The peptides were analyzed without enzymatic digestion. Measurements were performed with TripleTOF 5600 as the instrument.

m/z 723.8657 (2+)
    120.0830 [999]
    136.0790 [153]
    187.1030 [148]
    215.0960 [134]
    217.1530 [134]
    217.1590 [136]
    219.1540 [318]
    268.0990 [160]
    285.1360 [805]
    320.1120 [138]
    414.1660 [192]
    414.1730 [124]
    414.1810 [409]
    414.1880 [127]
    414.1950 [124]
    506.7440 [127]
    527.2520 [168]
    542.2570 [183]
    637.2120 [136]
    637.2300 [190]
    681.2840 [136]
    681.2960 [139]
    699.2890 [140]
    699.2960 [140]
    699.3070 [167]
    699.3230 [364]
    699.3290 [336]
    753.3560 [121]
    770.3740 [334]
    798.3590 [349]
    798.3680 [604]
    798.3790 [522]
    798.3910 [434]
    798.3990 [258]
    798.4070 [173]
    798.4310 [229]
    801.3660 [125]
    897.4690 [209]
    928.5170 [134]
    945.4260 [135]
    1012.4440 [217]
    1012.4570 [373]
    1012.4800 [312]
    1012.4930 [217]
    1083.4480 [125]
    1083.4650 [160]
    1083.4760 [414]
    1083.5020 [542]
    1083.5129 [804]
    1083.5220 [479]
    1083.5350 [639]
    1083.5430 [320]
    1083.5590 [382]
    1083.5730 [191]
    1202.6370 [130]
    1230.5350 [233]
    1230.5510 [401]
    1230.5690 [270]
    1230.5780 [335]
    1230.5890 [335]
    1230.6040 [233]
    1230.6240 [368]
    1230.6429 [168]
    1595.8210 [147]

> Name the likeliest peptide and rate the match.
1) FHELGDVVDAFVV, 0.99

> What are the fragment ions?
  217.1530 y2
  285.1360 b2
  414.1810 b3
  527.2520 b4
  699.3070 b6
  798.3790 b7
  1012.4800 b9
  506.7440 b9++
  1083.5129 b10
  542.2570 b10++
  1230.5780 b11
  681.2960 b6-H2O
  120.0830 immonium F

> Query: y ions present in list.
y2.